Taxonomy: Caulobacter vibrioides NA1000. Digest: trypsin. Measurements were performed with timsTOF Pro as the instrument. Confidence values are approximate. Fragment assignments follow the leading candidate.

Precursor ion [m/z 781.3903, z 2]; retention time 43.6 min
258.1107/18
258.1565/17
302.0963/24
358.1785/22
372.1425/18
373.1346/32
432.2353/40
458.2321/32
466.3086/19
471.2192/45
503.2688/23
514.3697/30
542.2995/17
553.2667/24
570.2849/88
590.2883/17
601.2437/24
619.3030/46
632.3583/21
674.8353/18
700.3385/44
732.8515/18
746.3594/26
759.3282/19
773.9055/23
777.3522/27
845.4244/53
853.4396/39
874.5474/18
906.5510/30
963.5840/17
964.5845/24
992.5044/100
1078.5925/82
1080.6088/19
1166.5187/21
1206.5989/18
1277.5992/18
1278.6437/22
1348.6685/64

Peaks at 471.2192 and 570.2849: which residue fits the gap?
Observed difference: 99.0657. Matching residue: valine (V). Residue mass: 99.0684.

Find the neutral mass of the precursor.
M = (m/z − 1.00728) × 2 = 1560.766 Da.

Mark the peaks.
258.11 is internal AAD, 432.24 is y3, 471.22 is b5, 503.27 is y4, 553.27 is b6-NH3, 570.28 is b6, 674.84 is y12(2+), 700.34 is b7-NH3, 746.36 is y6, 845.42 is y7, 992.50 is y8, 1206.60 is y10, 1348.67 is y12

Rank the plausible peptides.
NVAADVFVQDAWAR
Posterior probability: 0.99
Other possibilities: none close

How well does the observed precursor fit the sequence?
Since the calculated m/z is 781.3915, the error works out to -1.6 ppm.